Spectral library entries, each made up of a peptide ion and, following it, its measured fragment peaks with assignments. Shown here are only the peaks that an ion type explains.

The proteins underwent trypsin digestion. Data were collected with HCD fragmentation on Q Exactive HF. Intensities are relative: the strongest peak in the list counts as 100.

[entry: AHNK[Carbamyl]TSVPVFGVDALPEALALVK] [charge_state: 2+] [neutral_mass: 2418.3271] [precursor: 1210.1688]
1638.948	100% <y16>
840.519	48% <y8>
763.385	32% <b7-H2O>
781.396	31% <b7>
209.103	21% <b2>
1442.826	14% <y14>
323.146	14% <b3>
1579.823	13% <b15>
1295.759	13% <y13>
1024.641	12% <y10>
494.246	12% <b4>
298.139	12% <PEA internal>
595.346	11% <PEALAL internal>
753.400	10% <a7>
482.261	9% <PEALA internal>
1139.672	8% <y11>
430.302	8% <y4>
1280.686	8% <b12>
1201.666	8% <parent-NH3²⁺>
1926.095	7% <y19>
615.317	7% <PVFGVD internal>
411.225	6% <ALPE internal>
359.265	6% <y3>
286.151	6% <NK[Carbamyl] internal>
$$$$
Confidence in the match: 90%